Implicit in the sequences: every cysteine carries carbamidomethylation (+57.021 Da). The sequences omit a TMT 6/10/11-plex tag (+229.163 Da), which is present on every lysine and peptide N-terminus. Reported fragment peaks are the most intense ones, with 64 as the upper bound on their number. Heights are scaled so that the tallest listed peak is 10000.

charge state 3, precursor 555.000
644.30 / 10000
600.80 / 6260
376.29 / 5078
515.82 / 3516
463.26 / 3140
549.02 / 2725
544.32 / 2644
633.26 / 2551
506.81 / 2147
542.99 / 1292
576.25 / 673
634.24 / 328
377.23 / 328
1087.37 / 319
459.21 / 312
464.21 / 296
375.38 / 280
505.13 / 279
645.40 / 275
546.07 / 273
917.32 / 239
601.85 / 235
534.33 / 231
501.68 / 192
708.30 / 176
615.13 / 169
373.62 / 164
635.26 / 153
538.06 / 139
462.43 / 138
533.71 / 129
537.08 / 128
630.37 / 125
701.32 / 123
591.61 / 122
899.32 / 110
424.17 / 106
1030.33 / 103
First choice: MVAGLDTIGLSK (prob. 99%)
Modifications: only the fixed ones
Theoretical neutral mass: 1661.9792 Da
Share of listed intensity explained: 89%
Backbone bonds with an ion: 5 of 11
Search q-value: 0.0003
Protein match: Leucine-rich PPR motif-containing protein, mitochondrial (Lrpprc, Q6PB66)
Position in protein: 1163-1174
Protein's organism: Mus musculus
Residues whose order the peaks leave open: M1-T7
Fragment matches:
m/z 376.29: y1
m/z 377.23: y1 13C
m/z 459.21: b7^2+
m/z 463.26: y2
m/z 464.21: y2 13C
m/z 506.81: b8-18^2+
m/z 515.82: b8^2+
m/z 544.32: b9^2+
m/z 549.02: parent-18^3+
m/z 576.25: y3
m/z 600.80: b10^2+
m/z 633.26: y4
m/z 634.24: y4 13C
m/z 644.30: b11^2+
m/z 917.32: b7
m/z 1087.37: b9

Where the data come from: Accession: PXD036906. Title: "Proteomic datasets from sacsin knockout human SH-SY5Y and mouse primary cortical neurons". The sample under study is from Mus musculus. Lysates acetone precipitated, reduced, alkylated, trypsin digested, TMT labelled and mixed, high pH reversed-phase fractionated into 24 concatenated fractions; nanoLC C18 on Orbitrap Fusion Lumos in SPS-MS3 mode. For digestion, trypsin was used. The data were collected using CID fragmentation. Fragment tolerance: 0.5 m/z.